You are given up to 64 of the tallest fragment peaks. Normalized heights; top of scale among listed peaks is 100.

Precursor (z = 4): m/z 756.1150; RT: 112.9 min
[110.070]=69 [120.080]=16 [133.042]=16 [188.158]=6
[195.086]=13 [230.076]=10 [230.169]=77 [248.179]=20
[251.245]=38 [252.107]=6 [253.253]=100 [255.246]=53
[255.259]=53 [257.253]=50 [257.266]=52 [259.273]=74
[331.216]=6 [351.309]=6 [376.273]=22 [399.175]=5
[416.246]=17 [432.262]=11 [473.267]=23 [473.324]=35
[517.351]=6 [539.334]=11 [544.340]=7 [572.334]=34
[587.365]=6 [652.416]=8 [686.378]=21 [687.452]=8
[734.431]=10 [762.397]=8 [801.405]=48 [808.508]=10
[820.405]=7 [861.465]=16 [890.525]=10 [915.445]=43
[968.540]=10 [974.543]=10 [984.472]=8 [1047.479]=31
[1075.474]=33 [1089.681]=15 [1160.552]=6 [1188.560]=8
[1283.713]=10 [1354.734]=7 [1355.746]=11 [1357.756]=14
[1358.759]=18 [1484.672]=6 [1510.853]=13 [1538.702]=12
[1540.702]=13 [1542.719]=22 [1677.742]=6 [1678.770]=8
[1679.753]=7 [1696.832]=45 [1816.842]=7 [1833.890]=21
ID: [+229.1629]-WGVNDNC[+57.0215]IHGGFVNC[+57.0215]GDRFNPK[+229.1629]
P(correct): 0.99
Modifications: a TMT 6/10/11-plex tag on the N-terminus, carbamidomethylation on C7, carbamidomethylation on C15 and a TMT 6/10/11-plex tag on K22
Theoretical neutral mass: 3020.4540 Da
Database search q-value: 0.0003
Source protein: alpha-L-fucosidase (MGAL_10B060485, A0A8B6HR56)
Taxon: Mytilus galloprovincialis
Observed mass: 3020.431 Da
Peak assignments:
[110.070]=69 [imm H] [120.080]=16 [imm F] [133.042]=16 [imm C(cam)] [188.158]=6 [?]
[195.086]=13 [?] [230.076]=10 [?] [230.169]=77 [intact tag] [248.179]=20 [?]
[251.245]=38 [?] [252.107]=6 [int(HGG)] [253.253]=100 [?] [255.246]=53 [?]
[255.259]=53 [?] [257.253]=50 [?] [257.266]=52 [?] [259.273]=74 [?]
[331.216]=6 [?] [351.309]=6 [?] [376.273]=22 [y1] [399.175]=5 [int(HGGF)]
[416.246]=17 [b1] [432.262]=11 [?] [473.267]=23 [b2] [473.324]=35 [y2]
[517.351]=6 [?] [539.334]=11 [?] [544.340]=7 [a3] [572.334]=34 [b3]
[587.365]=6 [y3] [652.416]=8 [?] [686.378]=21 [b4] [687.452]=8 [?]
[734.431]=10 [y4] [762.397]=8 [?] [801.405]=48 [b5] [808.508]=10 [?]
[820.405]=7 [y12 2+] [861.465]=16 [?] [890.525]=10 [?] [915.445]=43 [b6]
[968.540]=10 [?] [974.543]=10 [?] [984.472]=8 [?] [1047.479]=31 [a7]
[1075.474]=33 [b7] [1089.681]=15 [?] [1160.552]=6 [?] [1188.560]=8 [b8]
[1283.713]=10 [?] [1354.734]=7 [?] [1355.746]=11 [?] [1357.756]=14 [?]
[1358.759]=18 [?] [1484.672]=6 [?] [1510.853]=13 [?] [1538.702]=12 [?]
[1540.702]=13 [?] [1542.719]=22 [?] [1677.742]=6 [?] [1678.770]=8 [?]
[1679.753]=7 [?] [1696.832]=45 [y13] [1816.842]=7 [?] [1833.890]=21 [y14]

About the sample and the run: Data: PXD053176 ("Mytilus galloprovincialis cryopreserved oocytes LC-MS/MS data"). Sample origin: Mytilus galloprovincialis. Recorded for this sample: material: oocytes; multiplexed conditions: seawater control, DMSO 1.5 M, ethylene glycol 1.5 M, each cryoprotectant with flash freezing or monitored slow freezing; fraction: 7. Cleaved with trypsin. The spectra were recorded on LTQ Orbitrap Elite.